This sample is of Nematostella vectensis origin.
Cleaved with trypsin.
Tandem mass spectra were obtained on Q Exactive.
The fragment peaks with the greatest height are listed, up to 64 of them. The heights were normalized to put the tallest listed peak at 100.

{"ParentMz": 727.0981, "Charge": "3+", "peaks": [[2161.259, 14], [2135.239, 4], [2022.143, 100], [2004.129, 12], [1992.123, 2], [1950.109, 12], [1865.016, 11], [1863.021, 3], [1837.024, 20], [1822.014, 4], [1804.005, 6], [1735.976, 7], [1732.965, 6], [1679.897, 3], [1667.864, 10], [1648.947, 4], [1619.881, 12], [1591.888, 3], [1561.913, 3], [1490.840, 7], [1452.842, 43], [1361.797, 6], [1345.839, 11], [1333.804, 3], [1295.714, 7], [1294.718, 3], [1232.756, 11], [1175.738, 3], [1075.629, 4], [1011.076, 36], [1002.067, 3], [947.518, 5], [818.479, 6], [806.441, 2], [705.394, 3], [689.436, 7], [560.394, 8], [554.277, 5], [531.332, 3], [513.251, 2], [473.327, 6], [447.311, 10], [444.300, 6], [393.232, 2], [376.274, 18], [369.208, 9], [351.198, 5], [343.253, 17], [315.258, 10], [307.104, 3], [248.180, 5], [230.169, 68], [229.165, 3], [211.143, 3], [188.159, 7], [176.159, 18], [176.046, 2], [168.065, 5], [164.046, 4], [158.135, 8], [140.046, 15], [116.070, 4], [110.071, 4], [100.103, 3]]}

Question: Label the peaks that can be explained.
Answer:
ion	m/z
y1+	376.274
y2+	447.311
y3+	560.394
y4+	689.436
y5+	818.479
y6+	1175.738
y7+	1232.756
y8+	1345.839
y10+	1561.913
y11+	1648.947
y12+	1735.976
y13+	1837.024
b1+	343.253
b2+	444.300
b3+	531.332
b5+	705.394
b7+	947.518
b9+	1361.797
b10+	1490.840
b11+	1619.881
b12+	1732.965
b13+	1804.005
a1+	315.258
a9+	1333.804
a11+	1591.888
cleaved tag	230.169

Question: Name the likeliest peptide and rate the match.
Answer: [TMT6plex]-LTSSSEIGK[TMT6plex]EELAK[TMT6plex] [near certain]

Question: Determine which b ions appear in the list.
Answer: b1, b2, b3, b5, b7, b9, b10, b11, b12 and b13.